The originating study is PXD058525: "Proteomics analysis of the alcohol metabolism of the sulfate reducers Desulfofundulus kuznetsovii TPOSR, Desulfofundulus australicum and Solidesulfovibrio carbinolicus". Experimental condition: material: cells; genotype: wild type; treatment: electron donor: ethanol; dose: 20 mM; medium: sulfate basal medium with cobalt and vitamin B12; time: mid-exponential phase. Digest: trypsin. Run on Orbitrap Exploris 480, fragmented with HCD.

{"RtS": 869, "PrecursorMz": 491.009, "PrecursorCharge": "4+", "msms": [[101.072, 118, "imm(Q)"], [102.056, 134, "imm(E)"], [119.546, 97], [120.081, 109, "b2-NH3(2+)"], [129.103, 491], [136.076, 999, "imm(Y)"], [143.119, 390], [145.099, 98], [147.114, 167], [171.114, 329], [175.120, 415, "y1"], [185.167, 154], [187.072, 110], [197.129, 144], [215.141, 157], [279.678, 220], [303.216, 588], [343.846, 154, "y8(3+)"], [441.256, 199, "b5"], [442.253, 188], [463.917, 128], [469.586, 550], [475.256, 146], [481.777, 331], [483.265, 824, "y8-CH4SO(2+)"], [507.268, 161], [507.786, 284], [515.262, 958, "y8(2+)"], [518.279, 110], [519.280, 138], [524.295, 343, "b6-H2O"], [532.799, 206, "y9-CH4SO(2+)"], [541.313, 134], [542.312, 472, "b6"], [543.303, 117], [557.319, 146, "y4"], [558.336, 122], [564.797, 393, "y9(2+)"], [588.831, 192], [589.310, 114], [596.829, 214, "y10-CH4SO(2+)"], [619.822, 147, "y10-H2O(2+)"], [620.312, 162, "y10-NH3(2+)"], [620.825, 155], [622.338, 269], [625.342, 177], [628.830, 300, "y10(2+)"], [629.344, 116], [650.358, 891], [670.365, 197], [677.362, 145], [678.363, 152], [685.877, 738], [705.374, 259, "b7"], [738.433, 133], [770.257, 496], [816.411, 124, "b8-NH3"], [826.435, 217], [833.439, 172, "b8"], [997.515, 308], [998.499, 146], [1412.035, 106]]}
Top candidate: RVGGATYQVPM[Oxidation]EVRPER (90%)
Elemental formula: C83H137N27O26S
Explained intensity: 41%
Backbone bonds with an ion: 7 of 16
Measured neutral mass: 1960.007 Da